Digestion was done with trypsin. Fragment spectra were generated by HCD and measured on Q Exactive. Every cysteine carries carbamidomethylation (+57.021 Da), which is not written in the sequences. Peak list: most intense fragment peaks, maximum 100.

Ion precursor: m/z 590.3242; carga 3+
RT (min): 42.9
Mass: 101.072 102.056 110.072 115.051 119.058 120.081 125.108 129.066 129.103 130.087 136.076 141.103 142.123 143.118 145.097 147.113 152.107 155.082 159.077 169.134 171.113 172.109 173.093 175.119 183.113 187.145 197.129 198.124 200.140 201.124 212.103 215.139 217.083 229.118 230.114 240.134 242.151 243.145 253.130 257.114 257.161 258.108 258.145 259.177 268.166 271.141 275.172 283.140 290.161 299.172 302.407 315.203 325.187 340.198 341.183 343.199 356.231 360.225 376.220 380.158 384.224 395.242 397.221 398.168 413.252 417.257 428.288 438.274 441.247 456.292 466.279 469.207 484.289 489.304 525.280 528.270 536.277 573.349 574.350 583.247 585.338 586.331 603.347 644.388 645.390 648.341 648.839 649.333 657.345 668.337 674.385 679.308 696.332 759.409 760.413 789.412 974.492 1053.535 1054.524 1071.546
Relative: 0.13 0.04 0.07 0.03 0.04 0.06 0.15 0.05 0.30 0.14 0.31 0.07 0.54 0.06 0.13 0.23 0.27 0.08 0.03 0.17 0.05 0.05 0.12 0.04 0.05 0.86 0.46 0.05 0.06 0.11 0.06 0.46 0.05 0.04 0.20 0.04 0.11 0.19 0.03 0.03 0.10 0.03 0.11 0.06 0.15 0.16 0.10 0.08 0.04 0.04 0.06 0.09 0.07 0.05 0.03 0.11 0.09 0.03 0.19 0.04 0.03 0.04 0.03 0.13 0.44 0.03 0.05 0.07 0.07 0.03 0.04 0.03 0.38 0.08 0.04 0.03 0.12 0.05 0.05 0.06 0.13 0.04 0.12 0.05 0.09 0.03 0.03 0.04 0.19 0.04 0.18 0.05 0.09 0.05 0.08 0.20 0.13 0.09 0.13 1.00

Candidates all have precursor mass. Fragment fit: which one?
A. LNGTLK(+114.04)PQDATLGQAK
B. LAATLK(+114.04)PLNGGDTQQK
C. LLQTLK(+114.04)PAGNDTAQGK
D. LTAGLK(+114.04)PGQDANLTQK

(D)

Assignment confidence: confident
Annotation: 101.072 -> immonium Q | 129.066 -> int. AG | 129.103 -> y1-H2O | 130.087 -> y1-NH3 | 143.118 -> int. GL-CO | 145.097 -> int. TA-CO | 147.113 -> y1 | 155.082 -> int. PG | 171.113 -> int. GL | 173.093 -> int. TA | 187.145 -> a2 | 197.129 -> b2-H2O | 212.103 -> int. TQ-H2O | 215.139 -> b2 | 230.114 -> int. TQ | 242.151 -> int. AGL | 257.161 -> y2-H2O | 258.145 -> y2-NH3 | 268.166 -> b3-H2O | 275.172 -> y2 | 283.140 -> int. PGQ | 299.172 -> int. ANL | 315.203 -> a4 | 325.187 -> b4-H2O | 340.198 -> int. K(+114.04)P | 343.199 -> b4 | 356.231 -> int. LK(+114.04) | 376.220 -> y3 | 397.221 -> int. K(+114.04)PG | 398.168 -> int. PGQD | 413.252 -> int. GLK(+114.04) | 438.274 -> b5-H2O | 469.207 -> int. PGQDA | 484.289 -> int. AGLK(+114.04) | 489.304 -> y4 | 525.280 -> int. K(+114.04)PGQ | 536.277 -> y10++ | 583.247 -> int. PGQDAN | 585.338 -> y5-H2O | 603.347 -> y5 | 648.341 -> y11-H2O++ | 648.839 -> y11-H2O++ isotope | 657.345 -> y11++ | 674.385 -> y6 | 789.412 -> y7 | 974.492 -> y9 | 1053.535 -> y10-H2O | 1054.524 -> y10-NH3 | 1071.546 -> y10